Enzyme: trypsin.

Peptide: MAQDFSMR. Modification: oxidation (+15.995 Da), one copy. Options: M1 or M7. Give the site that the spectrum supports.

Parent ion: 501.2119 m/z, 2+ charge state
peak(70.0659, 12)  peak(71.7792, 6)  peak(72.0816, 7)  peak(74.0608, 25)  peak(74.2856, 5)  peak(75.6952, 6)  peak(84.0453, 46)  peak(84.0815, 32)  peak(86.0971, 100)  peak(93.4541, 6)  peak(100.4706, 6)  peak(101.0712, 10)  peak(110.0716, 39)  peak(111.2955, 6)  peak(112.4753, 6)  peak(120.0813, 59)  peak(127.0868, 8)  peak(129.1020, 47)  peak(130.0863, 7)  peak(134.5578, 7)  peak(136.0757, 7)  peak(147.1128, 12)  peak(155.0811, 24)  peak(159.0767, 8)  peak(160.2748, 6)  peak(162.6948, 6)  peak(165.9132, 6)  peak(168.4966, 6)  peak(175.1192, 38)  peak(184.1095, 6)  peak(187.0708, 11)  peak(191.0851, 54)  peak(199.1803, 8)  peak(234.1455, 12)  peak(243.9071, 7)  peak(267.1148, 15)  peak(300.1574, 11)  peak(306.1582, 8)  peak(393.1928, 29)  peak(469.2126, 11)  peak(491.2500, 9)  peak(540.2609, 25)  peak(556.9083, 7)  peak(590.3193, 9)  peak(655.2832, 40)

Placement on M1 fits y3 at 393.1928, y4 at 540.2609 and y5 at 655.2832; placement on M7 does not. The modification sits at M1, so the peptide is M[+15.9949]AQDFSMR.

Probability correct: 99%
Matched peaks:
ion	m/z
imm Q-NH3	84.0453
imm Q	101.0712
imm F	120.0813
b2-CH4SO	155.0811
y1	175.1192
a2	191.0851
y2	306.1582
y3	393.1928
p-CH4SO²⁺	469.2126
y4	540.2609
y5	655.2832